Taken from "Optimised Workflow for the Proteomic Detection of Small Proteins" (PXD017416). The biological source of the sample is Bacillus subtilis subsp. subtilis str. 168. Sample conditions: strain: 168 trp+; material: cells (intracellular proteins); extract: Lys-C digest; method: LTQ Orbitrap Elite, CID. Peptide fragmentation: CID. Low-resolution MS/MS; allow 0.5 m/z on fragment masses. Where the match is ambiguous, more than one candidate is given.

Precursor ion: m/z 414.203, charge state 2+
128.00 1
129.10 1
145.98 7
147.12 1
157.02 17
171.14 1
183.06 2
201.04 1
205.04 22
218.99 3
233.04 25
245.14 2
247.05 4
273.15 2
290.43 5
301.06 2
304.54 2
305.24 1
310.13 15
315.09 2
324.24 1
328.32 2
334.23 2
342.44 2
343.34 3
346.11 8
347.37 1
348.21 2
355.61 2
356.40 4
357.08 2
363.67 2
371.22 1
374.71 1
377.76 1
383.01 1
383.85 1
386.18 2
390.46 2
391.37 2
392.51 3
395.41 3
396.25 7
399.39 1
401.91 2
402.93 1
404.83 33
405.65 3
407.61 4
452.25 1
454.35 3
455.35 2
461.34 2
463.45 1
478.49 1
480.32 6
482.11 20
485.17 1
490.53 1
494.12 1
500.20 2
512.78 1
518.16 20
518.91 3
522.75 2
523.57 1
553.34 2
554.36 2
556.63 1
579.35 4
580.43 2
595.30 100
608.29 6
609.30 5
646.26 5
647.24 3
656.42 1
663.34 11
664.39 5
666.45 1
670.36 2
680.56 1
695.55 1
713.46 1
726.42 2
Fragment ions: [(310.13, "y2+ +YK"), (482.11, "y4+ +GD"), (595.30, "y5+ +L"), (726.42, "y6+ +M"), (363.67, "y6++"), (233.04, "b2+ +TM"), (346.11, "b3+ +L"), (518.16, "b5+ +GD"), (663.34, "b6-H2O+"), (205.04, "a2+"), (404.83, "p-H2O++"), (664.39, "b6-H2O+ M+1")]
Assignment: TMLGDYK
P(correct): 0.99
Modified residues: none | Matched intensity: 60% | Residues whose order the peaks leave open: G4-D5, Y6-K7